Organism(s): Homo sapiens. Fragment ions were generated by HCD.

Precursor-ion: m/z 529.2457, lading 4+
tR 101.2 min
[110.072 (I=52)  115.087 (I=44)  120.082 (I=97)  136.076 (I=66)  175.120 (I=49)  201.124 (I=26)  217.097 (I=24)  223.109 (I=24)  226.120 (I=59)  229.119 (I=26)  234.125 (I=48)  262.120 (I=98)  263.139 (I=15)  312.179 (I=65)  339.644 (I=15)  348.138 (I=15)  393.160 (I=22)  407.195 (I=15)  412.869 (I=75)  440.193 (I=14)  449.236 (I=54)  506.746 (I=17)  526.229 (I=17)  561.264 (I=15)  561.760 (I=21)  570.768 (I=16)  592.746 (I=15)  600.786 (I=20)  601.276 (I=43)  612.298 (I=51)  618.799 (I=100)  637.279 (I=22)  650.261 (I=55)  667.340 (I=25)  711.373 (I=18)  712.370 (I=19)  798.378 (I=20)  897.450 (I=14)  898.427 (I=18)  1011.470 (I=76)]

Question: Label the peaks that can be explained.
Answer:
| m/z | ion |
|---|---|
| 110.072 | imm H |
| 120.082 | imm F |
| 136.076 | imm Y |
| 175.120 | y1 |
| 201.124 | int. DI-CO |
| 226.120 | int. PQ |
| 229.119 | int. DI |
| 234.125 | a2 |
| 262.120 | b2 |
| 263.139 | int. VY |
| 312.179 | y2 |
| 393.160 | b3 |
| 412.869 | y10+++ |
| 449.236 | y3 |
| 526.229 | int. PQNAD |
| 561.264 | y9-H2O++ |
| 561.760 | y9-NH3++ |
| 612.298 | y4 |
| 618.799 | y10++ |
| 650.261 | b6 |
| 711.373 | y5 |
| 1011.470 | y8 |

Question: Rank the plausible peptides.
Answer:
1. FNMAADIDPQNADVYHHR: very strong

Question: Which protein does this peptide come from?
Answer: Mitochondrial import receptor subunit TOM70 (TOMM70, O94826), residues 390 to 407.